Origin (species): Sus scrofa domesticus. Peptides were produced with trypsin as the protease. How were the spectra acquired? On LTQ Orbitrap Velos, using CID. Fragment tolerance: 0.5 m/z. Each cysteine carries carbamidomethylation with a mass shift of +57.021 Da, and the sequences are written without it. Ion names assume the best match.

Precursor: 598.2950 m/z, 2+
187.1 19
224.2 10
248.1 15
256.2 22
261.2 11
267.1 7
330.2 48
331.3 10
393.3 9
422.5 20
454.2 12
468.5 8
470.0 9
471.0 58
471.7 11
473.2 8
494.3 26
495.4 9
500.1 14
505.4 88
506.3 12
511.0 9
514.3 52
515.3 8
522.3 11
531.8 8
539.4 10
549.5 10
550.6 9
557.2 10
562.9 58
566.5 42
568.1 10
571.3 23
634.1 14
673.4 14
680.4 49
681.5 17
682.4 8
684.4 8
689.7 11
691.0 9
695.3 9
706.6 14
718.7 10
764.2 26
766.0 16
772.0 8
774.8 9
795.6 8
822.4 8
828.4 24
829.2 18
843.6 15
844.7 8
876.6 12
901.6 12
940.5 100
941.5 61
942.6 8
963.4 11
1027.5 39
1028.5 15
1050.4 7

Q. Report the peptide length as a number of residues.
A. Residues: 10.

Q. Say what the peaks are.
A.
  393.3 y3+ +M(+15.99)VK
  494.3 y4+ +T
  680.4 y5+ +W
  422.5 y6++ +Y
  940.5 y7+ +P
  471.0 y7++
  1027.5 y8+ +S
  514.3 y8++
  562.9 y9++ +P
  256.2 b3+ +APS
  505.4 y8-H2O++
  684.4 b6-H2O+
  495.4 y4+ iso1
  681.5 y5+ iso1
  941.5 y7+ iso1
  1028.5 y8+ iso1

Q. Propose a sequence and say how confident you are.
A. APSPYWTM(+15.99)VK
ID confidence: 99%

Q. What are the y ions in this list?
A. y3, y4, y5, y6, y7, y8 and y9.

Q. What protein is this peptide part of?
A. PDZ domain containing 9 (PDZD9, I3LN27), residues 217 to 226; it is shared, with other genes numbering 1.

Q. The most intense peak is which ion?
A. Assignment for m/z 940.5: y7+, i.e. the last 7 residues (PYWTMVK), charge 1+.

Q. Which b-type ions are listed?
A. b3.